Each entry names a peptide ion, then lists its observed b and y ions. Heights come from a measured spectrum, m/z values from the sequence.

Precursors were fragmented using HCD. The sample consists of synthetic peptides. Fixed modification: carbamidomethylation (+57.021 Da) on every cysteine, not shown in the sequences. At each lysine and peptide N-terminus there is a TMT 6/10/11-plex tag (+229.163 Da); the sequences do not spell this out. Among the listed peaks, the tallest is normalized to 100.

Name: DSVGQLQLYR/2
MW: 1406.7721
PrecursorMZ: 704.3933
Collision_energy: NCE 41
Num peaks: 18
175.119 52 y1
338.182 10 y2
345.197 38 b1
432.229 34 b2
451.266 8 y3
531.298 37 b3
532.298 5 y9(2+)
579.325 7 y4
588.319 38 b4
692.409 6 y5
716.378 100 b5
820.468 3 y6
829.462 27 b6
877.489 14 y7
957.520 18 b7
976.557 7 y8
1063.589 44 y9
1070.604 2 b8

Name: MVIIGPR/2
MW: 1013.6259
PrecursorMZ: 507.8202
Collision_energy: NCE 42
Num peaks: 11
175.119 37 y1
272.172 13 y2
329.193 18 y3
361.211 60 b1
442.277 13 y4
460.279 100 b2
555.361 10 y5
573.363 71 b3
654.430 13 y6
686.447 13 b4
743.469 11 b5

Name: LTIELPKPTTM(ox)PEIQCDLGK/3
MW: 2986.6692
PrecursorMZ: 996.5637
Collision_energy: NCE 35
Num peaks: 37
343.254 50 b1
376.276 24 y1
433.297 40 y2
444.302 42 b2
546.381 73 y3
557.386 26 b3
627.415 92 b7(2+)
644.842 9 y9(2+)
661.408 21 y4
675.942 2 b8(2+)
686.429 100 b4
726.466 27 b9(2+)
776.989 41 b10(2+)
799.513 82 b5
821.439 39 y5
850.507 18 b11(2+)
867.934 2 y13(2+)
896.565 4 b6
949.497 40 y6
963.555 15 b13(2+)
1020.097 5 b14(2+)
1046.563 3 y14(2+)
1062.582 31 y7
1084.126 2 b15(2+)
1095.089 15 y15(2+)
1151.631 4 y16(2+)
1191.624 7 y8
1216.152 2 y17(2+)
1221.655 8 b17(2+)
1253.823 23 b7
1272.694 3 y18(2+)
1288.677 78 y9
1323.218 5 y19(2+)
1435.712 3 y10
1451.924 3 b9
1552.971 4 b10
1734.860 6 y13

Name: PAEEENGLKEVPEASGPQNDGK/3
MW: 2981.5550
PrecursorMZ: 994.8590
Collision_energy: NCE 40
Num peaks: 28
376.276 19 y1
398.260 15 b2
433.297 100 y2
444.243 2 y6(2+)
527.303 21 b3
548.324 20 y3
656.345 17 b4
662.367 19 y4
664.836 2 y11(2+)
713.901 29 b9(2+)
778.422 66 b10(2+)
785.388 17 b5
790.426 5 y5
827.956 22 b11(2+)
887.478 19 y6
899.431 13 b6
941.004 12 b13(2+)
944.500 27 y7
956.452 19 b7
976.522 3 b14(2+)
1031.532 20 y8
1069.536 20 b8
1102.569 12 y9
1231.612 6 y10
1328.664 40 y11
1426.794 4 b9
1427.733 5 y12
1555.837 8 b10

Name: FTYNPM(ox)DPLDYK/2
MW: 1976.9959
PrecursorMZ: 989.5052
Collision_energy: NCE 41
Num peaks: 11
376.276 41 y1
377.239 64 b1
478.286 61 b2
539.339 100 y2
641.350 33 b3
654.366 21 y3
755.393 52 b4
767.450 5 y4
852.445 4 b5
864.503 75 y5
979.530 6 y6

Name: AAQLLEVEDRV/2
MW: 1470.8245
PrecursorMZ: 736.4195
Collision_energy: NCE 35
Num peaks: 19
274.187 100 y2
301.207 47 b1
372.244 34 b2
389.214 55 y3
500.303 50 b3
518.257 12 y4
613.387 52 b4
617.325 28 y5
677.880 25 b10(2+)
726.471 41 b5
746.368 10 y6
855.514 61 b6
859.452 13 y7
954.582 18 b7
972.536 12 y8
1083.625 21 b8
1100.595 11 y9
1171.632 22 y10
1198.652 23 b9

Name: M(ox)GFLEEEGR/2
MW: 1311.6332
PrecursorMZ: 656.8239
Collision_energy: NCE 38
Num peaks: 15
175.119 39 y1
232.140 100 y2
361.183 44 y3
377.206 8 b1
434.227 3 b2
490.226 35 y4
581.295 9 b3
619.268 10 y5
694.380 7 b4
732.352 10 y6
823.422 6 b5
879.421 7 y7
936.442 46 y8
952.465 5 b6
1081.507 2 b7

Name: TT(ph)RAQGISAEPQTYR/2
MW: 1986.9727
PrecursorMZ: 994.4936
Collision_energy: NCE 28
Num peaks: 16
175.119 32 y1
338.182 7 y2
512.232 7 b2
664.341 100 y5
668.333 8 b3
738.881 58 y13(2+)
739.370 59 b4
775.382 5 b12(2+)
793.384 5 y6
864.421 7 y7
867.429 20 b5
907.438 5 b14(2+)
951.453 15 y8
1037.534 8 b7
1121.559 7 y10
1324.646 21 b10

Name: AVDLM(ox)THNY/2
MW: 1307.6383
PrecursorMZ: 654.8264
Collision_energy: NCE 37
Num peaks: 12
182.081 2 y1
296.124 5 y2
301.207 14 b1
400.276 13 b2
433.183 13 y3
507.268 4 b7(2+)
515.303 100 b3
534.231 3 y4
564.289 5 b8(2+)
628.387 70 b4
775.422 27 b5
876.470 13 b6

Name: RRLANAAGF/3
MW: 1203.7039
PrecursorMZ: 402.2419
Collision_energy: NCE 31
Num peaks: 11
166.086 100 y1
223.108 44 y2
271.690 3 b2(2+)
363.750 3 b4(2+)
386.271 2 b1
420.772 70 b5(2+)
456.290 89 b6(2+)
491.809 68 b7(2+)
520.320 88 b8(2+)
840.537 4 b5
911.574 4 b6